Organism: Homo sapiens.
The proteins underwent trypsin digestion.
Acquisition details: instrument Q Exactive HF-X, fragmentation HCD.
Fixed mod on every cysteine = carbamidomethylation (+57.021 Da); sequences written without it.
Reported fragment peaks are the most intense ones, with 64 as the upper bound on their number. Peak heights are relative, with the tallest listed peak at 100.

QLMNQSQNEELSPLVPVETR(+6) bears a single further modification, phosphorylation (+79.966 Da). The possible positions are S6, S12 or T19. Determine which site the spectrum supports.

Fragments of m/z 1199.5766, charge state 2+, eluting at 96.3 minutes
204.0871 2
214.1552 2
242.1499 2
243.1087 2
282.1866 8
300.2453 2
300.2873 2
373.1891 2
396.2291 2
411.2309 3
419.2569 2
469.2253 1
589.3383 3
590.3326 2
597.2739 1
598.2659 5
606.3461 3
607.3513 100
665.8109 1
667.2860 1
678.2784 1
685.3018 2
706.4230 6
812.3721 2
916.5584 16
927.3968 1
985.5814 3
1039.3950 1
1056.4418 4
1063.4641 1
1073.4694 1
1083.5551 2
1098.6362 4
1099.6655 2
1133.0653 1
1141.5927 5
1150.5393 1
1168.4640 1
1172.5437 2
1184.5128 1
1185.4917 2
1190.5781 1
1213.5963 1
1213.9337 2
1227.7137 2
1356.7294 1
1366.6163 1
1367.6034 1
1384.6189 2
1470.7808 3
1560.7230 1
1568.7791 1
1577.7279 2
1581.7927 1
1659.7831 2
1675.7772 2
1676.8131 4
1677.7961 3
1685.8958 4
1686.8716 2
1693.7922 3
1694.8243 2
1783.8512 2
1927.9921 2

The site turns out to be S12: QLMNQSQNEELS(ph)PLVPVETR(+6). Judged by b9 at 1073.4694, y9 at 1083.5551 and y13 at 1568.7791, the fit is to S12 and not to S6. A fit to y2 at 282.1866, y5 at 607.3513 and y8 at 916.5584 is obtained with S12 and not with T19.

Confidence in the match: 0.99
Fragment assignments:
y5	607.3513
y8	916.5584
y2	282.1866
y6	706.4230
b5-NH3	598.2659
b9-NH3	1056.4418
y15-H3PO4	1685.8958
y9-H3PO4	985.5814
y3	411.2309
y13-H3PO4	1470.7808
y5-H2O	589.3383
y5-NH3	590.3326
b6-NH3	685.3018
int. NQ	243.1087
y11-H3PO4	1227.7137
b2	242.1499
b10-NH3	1185.4917
a2	214.1552
y15	1783.8512
b12-H3PO4	1384.6189
y9	1083.5551
y17-H3PO4	1927.9921
b3	373.1891
b7-H2O	812.3721
b8-NH3	927.3968
b10-H2O	1184.5128
prec-H2O++	1190.5781
b4-H2O	469.2253
y13	1568.7791
b9	1073.4694